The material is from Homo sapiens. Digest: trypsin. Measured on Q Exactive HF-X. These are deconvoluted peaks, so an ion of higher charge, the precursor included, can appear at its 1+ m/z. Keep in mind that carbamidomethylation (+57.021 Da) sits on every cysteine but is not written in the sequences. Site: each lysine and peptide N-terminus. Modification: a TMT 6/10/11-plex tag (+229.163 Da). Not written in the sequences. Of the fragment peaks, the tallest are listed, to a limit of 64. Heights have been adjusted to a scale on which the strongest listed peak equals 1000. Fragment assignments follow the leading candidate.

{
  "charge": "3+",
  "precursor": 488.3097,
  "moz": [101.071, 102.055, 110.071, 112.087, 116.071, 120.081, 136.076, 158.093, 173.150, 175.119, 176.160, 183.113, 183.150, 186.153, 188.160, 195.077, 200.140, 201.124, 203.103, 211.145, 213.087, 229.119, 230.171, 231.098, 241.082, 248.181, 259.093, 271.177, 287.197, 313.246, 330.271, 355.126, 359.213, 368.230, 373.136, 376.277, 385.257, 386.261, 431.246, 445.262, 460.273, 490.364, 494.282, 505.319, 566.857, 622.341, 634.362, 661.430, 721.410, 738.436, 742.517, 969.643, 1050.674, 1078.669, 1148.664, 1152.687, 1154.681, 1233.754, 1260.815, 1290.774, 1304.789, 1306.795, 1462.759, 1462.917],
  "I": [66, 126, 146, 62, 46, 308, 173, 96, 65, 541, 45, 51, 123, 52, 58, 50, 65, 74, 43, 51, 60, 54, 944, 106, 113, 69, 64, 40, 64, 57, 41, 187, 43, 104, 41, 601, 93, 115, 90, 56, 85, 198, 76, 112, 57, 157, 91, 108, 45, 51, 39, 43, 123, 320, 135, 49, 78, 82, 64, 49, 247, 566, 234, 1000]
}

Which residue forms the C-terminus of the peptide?
R, that is, arginine.

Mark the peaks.
175.119 y1 | 385.257 y3 | 742.517 y4 | 969.643 y6 | 566.857 y7++ | 494.282 b2 | 622.341 b3 | 721.410 b4 | 1078.669 b5 | 158.093 y1-NH3 | 271.177 y2-NH3 | 368.230 y3-NH3 | 1050.674 a5 | 1462.917 prec | 101.071 imm. Q | 112.087 imm. R-NH3 | 136.076 imm. Y | 230.171 tag ion

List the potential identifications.
TYQVKPIR
P(correct): 99%